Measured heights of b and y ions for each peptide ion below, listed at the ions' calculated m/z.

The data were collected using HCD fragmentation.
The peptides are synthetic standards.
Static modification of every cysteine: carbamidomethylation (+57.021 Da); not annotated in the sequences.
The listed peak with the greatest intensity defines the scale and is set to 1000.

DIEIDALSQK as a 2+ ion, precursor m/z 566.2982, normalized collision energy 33
- 147.113:144 y1
- 229.118:714 b2
- 275.171:135 y2
- 358.161:366 b3
- 362.203:605 y3
- 387.721:16 y7++
- 471.245:14 b4
- 475.287:212 y4
- 546.325:300 y5
- 586.272:11 b5
- 657.309:19 b6
- 661.352:715 y6
- 774.436:576 y7
- 903.478:1000 y8

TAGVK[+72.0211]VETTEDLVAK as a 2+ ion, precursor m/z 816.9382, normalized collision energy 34
- 147.113:154 y1
- 173.092:306 b2
- 218.150:278 y2
- 230.114:810 b3
- 317.218:155 y3
- 329.182:233 b4
- 430.302:177 y4
- 529.298:184 b5
- 545.329:155 y5
- 628.366:37 b6
- 652.851:66 y11++
- 674.372:95 y6
- 757.409:45 b7
- 775.420:158 y7
- 858.457:35 b8
- 876.467:343 y8
- 1005.510:1000 y9
- 1104.578:966 y10
- 1304.694:608 y11
- 1460.784:110 y13

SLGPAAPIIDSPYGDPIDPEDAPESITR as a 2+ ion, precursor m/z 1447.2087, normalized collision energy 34
- 175.119:75 y1
- 258.145:58 b3
- 355.198:55 b4
- 426.235:54 b5
- 476.283:83 y4
- 702.378:151 y6
- 773.415:432 y7
- 888.442:92 y8
- 1114.537:1000 y10
- 1439.701:299 y13

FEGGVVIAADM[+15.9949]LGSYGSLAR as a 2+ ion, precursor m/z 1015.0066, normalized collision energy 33
- 175.119:438 y1
- 246.156:115 y2
- 277.118:592 b2
- 334.140:152 b3
- 391.161:432 b4
- 446.272:100 y4
- 490.230:553 b5
- 503.294:360 y5
- 589.298:310 b6
- 666.357:204 y6
- 753.389:151 y7
- 810.410:658 y8
- 923.495:307 y9
- 1070.530:207 y10
- 1185.557:374 y11
- 1256.594:572 y12
- 1327.631:1000 y13
- 1440.715:620 y14
- 1539.784:364 y15

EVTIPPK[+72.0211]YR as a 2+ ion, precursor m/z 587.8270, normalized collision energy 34
- 175.119:126 y1
- 229.118:94 b2
- 318.179:25 y4++
- 330.166:107 b3
- 338.182:16 y2
- 366.706:223 y5++
- 443.250:25 b4
- 538.298:10 y3
- 635.351:110 y4
- 732.404:1000 y5
- 845.488:69 y6
- 946.536:172 y7

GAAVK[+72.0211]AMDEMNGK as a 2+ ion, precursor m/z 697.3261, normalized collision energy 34
- 129.066:201 b2
- 147.113:218 y1
- 200.103:782 b3
- 204.134:141 y2
- 299.171:164 b4
- 318.177:240 y3
- 449.218:182 y4
- 499.287:99 b5
- 548.244:64 y9++
- 578.260:222 y5
- 693.287:162 y6
- 824.328:477 y7
- 895.365:1000 y8
- 1095.481:654 y9
- 1194.549:249 y10

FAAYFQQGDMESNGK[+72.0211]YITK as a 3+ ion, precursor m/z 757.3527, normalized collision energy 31
- 147.113:726 y1
- 219.113:1000 b2
- 248.160:709 y2
- 290.150:812 b3
- 361.245:112 y3
- 453.213:294 b4
- 524.308:338 y4
- 600.282:199 b5
- 728.340:113 b6
- 781.445:237 y6
- 856.399:236 b7
- 895.488:662 y7
- 955.407:18 b16++
- 982.520:467 y8
- 1028.447:80 b9
- 1111.563:339 y9
- 1357.630:31 y11
- 1542.710:53 y13
- 1546.627:22 b14